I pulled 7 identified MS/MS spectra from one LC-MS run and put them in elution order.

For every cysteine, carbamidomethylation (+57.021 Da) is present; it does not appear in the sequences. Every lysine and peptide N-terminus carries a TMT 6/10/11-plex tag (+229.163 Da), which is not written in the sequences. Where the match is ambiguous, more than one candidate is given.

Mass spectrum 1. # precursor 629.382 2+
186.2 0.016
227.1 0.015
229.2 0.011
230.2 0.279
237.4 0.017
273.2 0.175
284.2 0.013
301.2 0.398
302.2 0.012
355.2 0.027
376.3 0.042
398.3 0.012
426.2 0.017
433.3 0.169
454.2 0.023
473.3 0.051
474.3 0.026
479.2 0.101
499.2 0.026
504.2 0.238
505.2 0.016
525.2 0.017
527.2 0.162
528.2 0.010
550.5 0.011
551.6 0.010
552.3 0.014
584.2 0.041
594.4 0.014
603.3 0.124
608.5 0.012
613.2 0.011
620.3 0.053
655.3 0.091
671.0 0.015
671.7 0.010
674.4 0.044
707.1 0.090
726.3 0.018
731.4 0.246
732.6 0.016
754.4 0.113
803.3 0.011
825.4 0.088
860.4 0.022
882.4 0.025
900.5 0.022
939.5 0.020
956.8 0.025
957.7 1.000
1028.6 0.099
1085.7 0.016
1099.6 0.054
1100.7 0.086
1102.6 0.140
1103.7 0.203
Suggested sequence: APEGAVAGK (0.99)
From protein: C2H2-type domain-containing protein (PAPYR_4384, A0ABQ8UMF1); Protein positions: 211-219; Species: Paratrimastix pyriformis; Order not fixed by the main ion series: none
Interpreted peaks: 376.3 [y1], 433.3 [y2], 504.2 [y3], 603.3 [y4], 674.4 [y5], 731.4 [y6], 860.4 [y7], 957.7 [y8], 479.2 [y8(2+)], 301.2 [b1], 527.2 [b3], 584.2 [b4], 655.3 [b5], 754.4 [b6], 825.4 [b7], 882.4 [b8], 273.2 [a1], 499.2 [a3], 620.3 [precursor-H2O(2+)], 505.2 [y3 M+1], 528.2 [b3 M+1]

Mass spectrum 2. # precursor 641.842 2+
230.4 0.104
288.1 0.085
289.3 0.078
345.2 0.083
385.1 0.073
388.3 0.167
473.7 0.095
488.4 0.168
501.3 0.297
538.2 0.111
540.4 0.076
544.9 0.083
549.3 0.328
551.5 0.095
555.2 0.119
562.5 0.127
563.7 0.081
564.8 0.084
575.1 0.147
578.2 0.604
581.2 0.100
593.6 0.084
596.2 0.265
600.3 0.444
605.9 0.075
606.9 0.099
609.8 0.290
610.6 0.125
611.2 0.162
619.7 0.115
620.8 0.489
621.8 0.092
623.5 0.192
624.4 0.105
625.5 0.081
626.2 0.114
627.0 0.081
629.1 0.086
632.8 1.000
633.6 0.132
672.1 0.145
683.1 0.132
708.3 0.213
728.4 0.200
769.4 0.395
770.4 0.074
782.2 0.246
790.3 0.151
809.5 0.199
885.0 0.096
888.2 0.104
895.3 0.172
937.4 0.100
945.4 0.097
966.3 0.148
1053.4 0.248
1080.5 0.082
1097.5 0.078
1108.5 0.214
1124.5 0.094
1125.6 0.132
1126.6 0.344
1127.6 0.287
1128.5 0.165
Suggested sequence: SAIVQCGYR (0.99)
From protein: tRNA (guanine(26)-N(2))-dimethyltransferase (PAPYR_1774, A0ABQ8UWD1); Protein positions: 456-464; Species: Paratrimastix pyriformis; Order not fixed by the main ion series: C6-G7
Interpreted peaks: 555.2 [y4], 683.1 [y5], 782.2 [y6], 895.3 [y7], 966.3 [y8], 388.3 [b2], 501.3 [b3], 600.3 [b4], 728.4 [b5], 945.4 [b7], 1108.5 [b8], 632.8 [precursor-H2O(2+)]

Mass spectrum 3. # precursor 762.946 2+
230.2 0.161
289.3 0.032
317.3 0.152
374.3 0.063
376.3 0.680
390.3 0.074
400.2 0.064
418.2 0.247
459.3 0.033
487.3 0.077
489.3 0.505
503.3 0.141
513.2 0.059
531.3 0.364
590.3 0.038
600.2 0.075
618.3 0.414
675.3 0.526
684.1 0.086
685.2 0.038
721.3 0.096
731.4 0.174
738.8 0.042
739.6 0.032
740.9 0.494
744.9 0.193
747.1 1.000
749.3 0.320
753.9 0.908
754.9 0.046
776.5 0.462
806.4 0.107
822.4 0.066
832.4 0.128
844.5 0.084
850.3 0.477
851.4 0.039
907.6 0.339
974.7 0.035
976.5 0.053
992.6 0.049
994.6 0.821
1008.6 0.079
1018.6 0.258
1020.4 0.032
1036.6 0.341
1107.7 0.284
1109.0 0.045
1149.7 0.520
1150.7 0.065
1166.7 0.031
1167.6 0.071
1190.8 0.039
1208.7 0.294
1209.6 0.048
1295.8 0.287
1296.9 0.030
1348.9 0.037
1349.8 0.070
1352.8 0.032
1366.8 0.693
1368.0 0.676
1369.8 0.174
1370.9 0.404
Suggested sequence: STLSMTWLK (0.99)
From protein: Tenascin (PAPYR_951, A0ABQ8UT77); Protein positions: 74-82; Species: Paratrimastix pyriformis; Order not fixed by the main ion series: none
Interpreted peaks: 376.3 [y1], 489.3 [y2], 675.3 [y3], 776.5 [y4], 907.6 [y5], 994.6 [y6], 1107.7 [y7], 1208.7 [y8], 317.3 [b1], 418.2 [b2], 531.3 [b3], 618.3 [b4], 749.3 [b5], 850.3 [b6], 1036.6 [b7], 1149.7 [b8], 976.5 [y6-H2O], 1190.8 [y8-H2O], 400.2 [b2-H2O], 513.2 [b3-H2O], 600.2 [b4-H2O], 731.4 [b5-H2O], 832.4 [b6-H2O], 1018.6 [b7-H2O], 289.3 [a1], 390.3 [a2], 503.3 [a3], 590.3 [a4], 721.3 [a5], 822.4 [a6], 1008.6 [a7], 753.9 [precursor-H2O(2+)], 851.4 [b6 M+1], 1150.7 [b8 M+1], 1209.6 [y8 M+1]

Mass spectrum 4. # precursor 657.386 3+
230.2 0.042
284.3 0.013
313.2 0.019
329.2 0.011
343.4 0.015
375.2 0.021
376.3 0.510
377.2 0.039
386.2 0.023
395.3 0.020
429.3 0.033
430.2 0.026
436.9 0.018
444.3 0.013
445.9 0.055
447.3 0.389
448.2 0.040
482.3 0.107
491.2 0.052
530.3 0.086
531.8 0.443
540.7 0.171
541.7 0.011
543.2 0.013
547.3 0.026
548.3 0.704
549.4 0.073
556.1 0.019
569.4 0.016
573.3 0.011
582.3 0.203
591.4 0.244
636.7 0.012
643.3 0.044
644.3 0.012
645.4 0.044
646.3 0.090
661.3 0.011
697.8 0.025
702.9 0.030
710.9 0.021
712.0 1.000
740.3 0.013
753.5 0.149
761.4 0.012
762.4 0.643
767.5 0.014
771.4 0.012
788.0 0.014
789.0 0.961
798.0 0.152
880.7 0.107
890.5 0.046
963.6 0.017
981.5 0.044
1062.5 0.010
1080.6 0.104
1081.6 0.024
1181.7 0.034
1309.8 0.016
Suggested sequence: LCYTITVTQITAK (0.99)
From protein: Tenascin (PAPYR_951, A0ABQ8UT77); Protein positions: 2485-2497; Species: Paratrimastix pyriformis; Order not fixed by the main ion series: L1-I5, Q9-I10
Interpreted peaks: 376.3 [y1], 447.3 [y2], 548.3 [y3], 890.5 [y6], 445.9 [y6(2+)], 880.7 [b5], 981.5 [b6], 491.2 [b6(2+)], 1080.6 [b7], 540.7 [b7(2+)], 1181.7 [b8], 591.4 [b8(2+)], 712.0 [b10(2+)], 762.4 [b11(2+)], 798.0 [b12(2+)], 429.3 [y2-H2O], 530.3 [y3-H2O], 482.3 [b6-H2O(2+)], 531.8 [b7-H2O(2+)], 582.3 [b8-H2O(2+)], 646.3 [b9-H2O(2+)], 702.9 [b10-H2O(2+)], 753.5 [b11-H2O(2+)], 789.0 [b12-H2O(2+)], 377.2 [y1 M+1], 448.2 [y2 M+1], 549.4 [y3 M+1], 1081.6 [b7 M+1]

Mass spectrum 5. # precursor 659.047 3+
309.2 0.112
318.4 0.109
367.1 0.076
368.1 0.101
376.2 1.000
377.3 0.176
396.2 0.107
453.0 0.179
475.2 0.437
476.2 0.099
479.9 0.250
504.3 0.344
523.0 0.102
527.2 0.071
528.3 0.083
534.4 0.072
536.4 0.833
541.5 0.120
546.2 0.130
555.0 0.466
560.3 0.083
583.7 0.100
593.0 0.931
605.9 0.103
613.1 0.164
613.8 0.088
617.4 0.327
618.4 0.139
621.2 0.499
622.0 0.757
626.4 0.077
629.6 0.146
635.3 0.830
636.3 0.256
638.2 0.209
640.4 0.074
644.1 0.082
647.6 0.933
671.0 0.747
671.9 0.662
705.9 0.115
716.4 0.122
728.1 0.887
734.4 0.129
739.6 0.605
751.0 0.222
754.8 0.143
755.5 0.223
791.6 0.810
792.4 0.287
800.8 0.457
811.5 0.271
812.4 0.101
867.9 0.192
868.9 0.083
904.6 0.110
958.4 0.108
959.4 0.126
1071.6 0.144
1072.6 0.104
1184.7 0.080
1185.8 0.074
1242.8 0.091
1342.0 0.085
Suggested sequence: SVDLEQGILGVCVK (0.99)
From protein: 40S ribosomal protein S3 (PAPYR_4798, A0ABQ8ULE9); Protein positions: 176-189; Species: Paratrimastix pyriformis; Order not fixed by the main ion series: S1-G7
Interpreted peaks: 376.2 [y1], 475.2 [y2], 635.3 [y3], 318.4 [y3(2+)], 734.4 [y4], 396.2 [y5(2+)], 904.6 [y6], 453.0 [y6(2+)], 958.4 [b7], 479.9 [b7(2+)], 1071.6 [b8], 536.4 [b8(2+)], 1184.7 [b9], 593.0 [b9(2+)], 621.2 [b10(2+)], 671.0 [b11(2+)], 751.0 [b12(2+)], 800.8 [b13(2+)], 617.4 [y3-H2O], 716.4 [y4-H2O], 626.4 [b4-H2O], 755.5 [b5-H2O], 527.2 [b8-H2O(2+)], 791.6 [y5 or b13-H2O(2+)], 377.3 [y1 M+1], 476.2 [y2 M+1], 618.4 [y3-H2O M+1], 636.3 [y3 M+1], 1072.6 [b8 M+1], 1185.8 [b9 M+1]

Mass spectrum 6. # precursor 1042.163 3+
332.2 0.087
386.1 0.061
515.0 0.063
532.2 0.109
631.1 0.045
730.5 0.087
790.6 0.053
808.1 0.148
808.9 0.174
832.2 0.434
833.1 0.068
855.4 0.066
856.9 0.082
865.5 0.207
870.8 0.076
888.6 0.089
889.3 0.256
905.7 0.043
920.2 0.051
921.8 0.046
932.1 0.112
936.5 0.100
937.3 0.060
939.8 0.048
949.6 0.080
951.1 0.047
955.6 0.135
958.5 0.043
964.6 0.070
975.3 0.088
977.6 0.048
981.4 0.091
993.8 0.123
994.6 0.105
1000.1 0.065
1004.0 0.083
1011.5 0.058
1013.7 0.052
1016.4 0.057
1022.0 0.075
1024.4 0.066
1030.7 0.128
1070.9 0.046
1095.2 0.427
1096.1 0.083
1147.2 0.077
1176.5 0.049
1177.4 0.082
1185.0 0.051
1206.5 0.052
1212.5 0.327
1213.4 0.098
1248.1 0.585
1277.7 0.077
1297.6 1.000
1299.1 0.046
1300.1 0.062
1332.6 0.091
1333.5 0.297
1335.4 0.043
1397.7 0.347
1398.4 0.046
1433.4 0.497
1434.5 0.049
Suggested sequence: YAQVVPEMTDHPDYEAIYAAVAEANQ (0.90)
From protein: Thiol peroxidase (PAPYR_3549, A0ABQ8UNY7); Protein positions: 146-171; Species: Paratrimastix pyriformis; Order not fixed by the main ion series: Y1-V5, P6-E7, M8-D13, Y14-I17, Y18-A19, A24-Q26
Interpreted peaks: 332.2 [y3], 532.2 [y5], 936.5 [y9], 790.6 [b5], 1016.4 [b7], 856.9 [b13(2+)], 1095.2 [b17(2+)], 1212.5 [b19(2+)], 1248.1 [b20(2+)], 1297.6 [b21(2+)], 1332.6 [b22(2+)], 937.3 [y9 M+1]

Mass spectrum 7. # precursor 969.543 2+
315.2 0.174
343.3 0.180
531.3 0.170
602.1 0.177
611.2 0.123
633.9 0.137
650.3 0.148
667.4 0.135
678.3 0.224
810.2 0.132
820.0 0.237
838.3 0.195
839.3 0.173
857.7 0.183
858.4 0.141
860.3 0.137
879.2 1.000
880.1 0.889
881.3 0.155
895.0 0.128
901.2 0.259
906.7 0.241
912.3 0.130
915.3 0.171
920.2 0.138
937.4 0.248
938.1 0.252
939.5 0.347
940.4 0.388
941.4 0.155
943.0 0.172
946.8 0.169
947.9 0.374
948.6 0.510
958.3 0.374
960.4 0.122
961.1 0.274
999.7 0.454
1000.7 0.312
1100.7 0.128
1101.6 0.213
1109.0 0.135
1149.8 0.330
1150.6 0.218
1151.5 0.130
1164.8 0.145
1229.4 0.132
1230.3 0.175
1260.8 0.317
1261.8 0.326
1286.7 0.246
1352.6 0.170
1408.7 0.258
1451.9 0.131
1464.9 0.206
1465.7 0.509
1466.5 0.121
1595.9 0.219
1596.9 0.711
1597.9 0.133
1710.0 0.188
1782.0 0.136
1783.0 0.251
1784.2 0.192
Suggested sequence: IMGFCTPTTLVSLIR (0.90)
From protein: F-box domain-containing protein (PAPYR_3798, A0ABQ8ULK2); Protein positions: 14-28; Species: Paratrimastix pyriformis; Order not fixed by the main ion series: P7-R15
Interpreted peaks: 999.7 [y9], 1100.7 [y10], 1260.8 [y11], 1464.9 [y13], 1595.9 [y14], 343.3 [b1], 531.3 [b3], 678.3 [b4], 939.5 [b6], 315.2 [a1], 960.4 [precursor-H2O(2+)], 1000.7 [y9 M+1]

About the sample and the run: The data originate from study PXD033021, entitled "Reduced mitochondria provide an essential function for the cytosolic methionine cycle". Sample: Paratrimastix pyriformis. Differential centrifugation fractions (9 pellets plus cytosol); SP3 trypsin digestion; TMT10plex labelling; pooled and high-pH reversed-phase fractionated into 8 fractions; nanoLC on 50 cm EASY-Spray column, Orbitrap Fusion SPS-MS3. Protease used: trypsin. Acquisition: CID on Orbitrap Fusion. The fragment scans are low resolution (about ±0.5 m/z).